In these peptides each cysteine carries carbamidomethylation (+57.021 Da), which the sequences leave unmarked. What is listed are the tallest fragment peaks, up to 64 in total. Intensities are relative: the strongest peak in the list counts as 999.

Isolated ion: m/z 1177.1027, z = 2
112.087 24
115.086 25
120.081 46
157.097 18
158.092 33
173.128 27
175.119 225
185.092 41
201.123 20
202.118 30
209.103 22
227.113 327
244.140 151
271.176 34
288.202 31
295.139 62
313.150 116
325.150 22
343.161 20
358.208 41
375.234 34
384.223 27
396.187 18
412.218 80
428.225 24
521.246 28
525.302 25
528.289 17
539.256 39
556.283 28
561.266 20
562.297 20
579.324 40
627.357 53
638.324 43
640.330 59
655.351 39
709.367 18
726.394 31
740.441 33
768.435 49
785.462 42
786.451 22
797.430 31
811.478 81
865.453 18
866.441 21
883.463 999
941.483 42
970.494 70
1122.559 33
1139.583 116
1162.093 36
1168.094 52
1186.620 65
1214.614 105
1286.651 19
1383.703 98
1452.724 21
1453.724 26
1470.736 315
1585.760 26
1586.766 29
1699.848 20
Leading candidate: SRPSQVLDSPFPTGSAFGFSLR [confident]
Modifications: none; Chemical formula: C106H161N29O32; Intensity explained: 90%; Backbone bonds with an ion: 16 of 21; Source protein: Integrin alpha-IIb (ITGA2B, P08514); Neutral mass: 2352.191 Da
Interpreted peaks: y1 at 175.12 | y2 at 288.20 | y3 at 375.23 | y5 at 579.32 | y6 at 726.39 | y7 at 797.43 | y9 at 941.48 | y11 at 1139.58 | y12 at 1286.65 | y13 at 1383.70 | y14 at 1470.74 | y15 at 1585.76 | b2 at 244.14 | b4 at 428.23 | b5 at 556.28 | b6 at 655.35 | b7 at 768.44 | b8 at 883.46 | b9 at 970.49 | b11 at 1214.61 | y1-NH3 at 158.09 | y2-NH3 at 271.18 | y3-NH3 at 358.21 | y5-NH3 at 562.30 | y6-NH3 at 709.37 | y11-NH3 at 1122.56 | b2-NH3 at 227.11 | b5-NH3 at 539.26 | b6-NH3 at 638.32 | b8-H2O at 865.45 | b8-NH3 at 866.44 | a5 at 528.29 | a6 at 627.36 | a7 at 740.44 | a11 at 1186.62 | precursor-H2O++ at 1168.09 | internal PS-CO at 157.10 | internal SL-CO at 173.13 | internal PS at 185.09 | internal SL at 201.12 | internal PSQ-H2O at 295.14 | internal PSQ at 313.15 | internal PTGS at 343.16 | internal PSQV at 412.22 | internal PSQVL at 525.30 | internal PTGSAF at 561.27 | internal PSQVLD at 640.33 | imm. R-NH3 at 112.09 | imm. F at 120.08 | y15 iso1 at 1586.77

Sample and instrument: The sample is from Homo sapiens. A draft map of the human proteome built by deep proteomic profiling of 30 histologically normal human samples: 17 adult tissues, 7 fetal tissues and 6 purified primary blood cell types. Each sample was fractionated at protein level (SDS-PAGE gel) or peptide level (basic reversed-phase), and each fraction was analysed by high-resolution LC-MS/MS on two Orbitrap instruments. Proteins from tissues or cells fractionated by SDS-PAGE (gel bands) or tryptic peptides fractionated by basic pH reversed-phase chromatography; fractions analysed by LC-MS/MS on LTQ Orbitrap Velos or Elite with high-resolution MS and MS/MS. The digestion used trypsin. Fragmentation = HCD.